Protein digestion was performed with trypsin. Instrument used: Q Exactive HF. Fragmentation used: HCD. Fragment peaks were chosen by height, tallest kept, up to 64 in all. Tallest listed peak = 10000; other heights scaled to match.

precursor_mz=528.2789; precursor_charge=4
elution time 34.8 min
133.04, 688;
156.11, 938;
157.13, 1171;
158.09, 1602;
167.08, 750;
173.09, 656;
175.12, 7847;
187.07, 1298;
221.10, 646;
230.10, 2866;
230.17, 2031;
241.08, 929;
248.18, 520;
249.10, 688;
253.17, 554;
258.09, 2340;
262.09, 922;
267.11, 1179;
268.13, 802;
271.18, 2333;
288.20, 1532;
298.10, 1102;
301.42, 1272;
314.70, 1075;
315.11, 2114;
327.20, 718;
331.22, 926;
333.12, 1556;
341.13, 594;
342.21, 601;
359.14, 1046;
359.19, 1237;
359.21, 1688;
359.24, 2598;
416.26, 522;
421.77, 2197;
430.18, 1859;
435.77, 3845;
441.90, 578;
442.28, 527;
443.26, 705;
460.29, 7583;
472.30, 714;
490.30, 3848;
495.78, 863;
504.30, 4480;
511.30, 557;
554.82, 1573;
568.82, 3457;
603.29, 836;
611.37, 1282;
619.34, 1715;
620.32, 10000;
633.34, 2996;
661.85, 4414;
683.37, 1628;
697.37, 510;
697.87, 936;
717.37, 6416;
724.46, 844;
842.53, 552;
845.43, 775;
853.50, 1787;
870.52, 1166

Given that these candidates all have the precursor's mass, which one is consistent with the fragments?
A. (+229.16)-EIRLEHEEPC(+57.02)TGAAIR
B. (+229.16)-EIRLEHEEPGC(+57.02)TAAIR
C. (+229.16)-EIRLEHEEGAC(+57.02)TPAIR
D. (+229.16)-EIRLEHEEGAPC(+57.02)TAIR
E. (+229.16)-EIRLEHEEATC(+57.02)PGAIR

D, that is, (+229.16)-EIRLEHEEGAPC(+57.02)TAIR. b and y ions that find a matching peak: 12 for A, 12 for B, 16 for C, 18 for D and 13 for E.

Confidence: 0.99
Marked peaks:
620.32	y5
175.12	y1
460.29	y4
717.37	y6
504.30	b6²⁺
661.85	b9²⁺
435.77	b5²⁺
568.82	b7²⁺
633.34	b8²⁺
230.10	internal PC(+57.02)-CO
359.24	y3
258.09	internal PC(+57.02)
271.18	y2-NH3
315.11	internal C(+57.02)TA-H2O
230.17	tag ion
430.18	internal APC(+57.02)T
853.50	b5-NH3
359.21	b1
158.09	y1-NH3
333.12	internal C(+57.02)TA
288.20	y2
187.07	internal EG
611.37	b3-NH3
359.19	y6²⁺
267.11	internal EH
870.52	b5
314.70	b3²⁺
359.14	internal PC(+57.02)T
331.22	a1
262.09	internal C(+57.02)T
495.78	b6-NH3²⁺
724.46	b4-NH3
603.29	y5-NH3
845.43	y8
472.30	b2
443.26	y4-NH3
133.04	immonium C(cam)
249.10	internal EH-H2O
173.09	internal TA
342.21	y3-NH3
341.13	internal PC(+57.02)T-H2O
842.53	a5
442.28	y4-H2O
697.37	b10²⁺